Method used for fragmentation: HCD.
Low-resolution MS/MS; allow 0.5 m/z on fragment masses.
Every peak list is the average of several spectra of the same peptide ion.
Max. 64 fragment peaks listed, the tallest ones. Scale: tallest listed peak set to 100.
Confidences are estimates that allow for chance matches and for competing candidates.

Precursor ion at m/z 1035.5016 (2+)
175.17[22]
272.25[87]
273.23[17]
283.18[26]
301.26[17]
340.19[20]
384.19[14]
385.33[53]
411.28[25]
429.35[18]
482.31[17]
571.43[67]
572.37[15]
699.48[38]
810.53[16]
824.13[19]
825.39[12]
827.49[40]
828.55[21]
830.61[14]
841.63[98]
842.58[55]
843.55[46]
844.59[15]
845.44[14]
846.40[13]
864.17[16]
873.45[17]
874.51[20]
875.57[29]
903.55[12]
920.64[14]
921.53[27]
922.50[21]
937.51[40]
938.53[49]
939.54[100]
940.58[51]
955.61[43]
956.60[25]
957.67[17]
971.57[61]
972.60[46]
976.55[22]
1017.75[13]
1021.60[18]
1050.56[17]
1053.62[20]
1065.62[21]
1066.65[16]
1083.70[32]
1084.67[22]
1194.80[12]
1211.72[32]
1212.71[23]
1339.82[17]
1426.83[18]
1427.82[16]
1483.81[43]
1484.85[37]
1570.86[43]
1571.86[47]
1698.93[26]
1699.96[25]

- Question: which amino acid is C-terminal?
  Residue: arginine (R).

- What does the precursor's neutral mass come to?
  With 1.00728 as the proton mass, (m/z − 1.00728) × 2 = 2068.989 Da.

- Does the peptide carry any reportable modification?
  No reportable modification.

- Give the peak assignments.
  y1 (175.17); y2 (272.25); b4-H2O (283.18); b4 (301.26); y3 (385.33); b6-H2O (411.28); b6 (429.35); b7-H2O (482.31); y5 (571.43); y5 M+1 (572.37); y6 (699.48); y7-NH3 (810.53); y7 (827.49); y7 M+1 (828.55); y8-NH3 (938.53); y8 (955.61); y8 M+1 (956.60); y9-H2O (1065.62); y9 (1083.70); y9 M+1 (1084.67); y10 (1211.72); y10 M+1 (1212.71); y11 (1339.82); y12 (1426.83); y12 M+1 (1427.82); y13 (1483.81); y13 M+1 (1484.85); y14 (1570.86); y14 M+1 (1571.86); y16 (1698.93); y16 M+1 (1699.96)

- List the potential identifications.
  AAASAGASGSQQQQQQGELPR 99%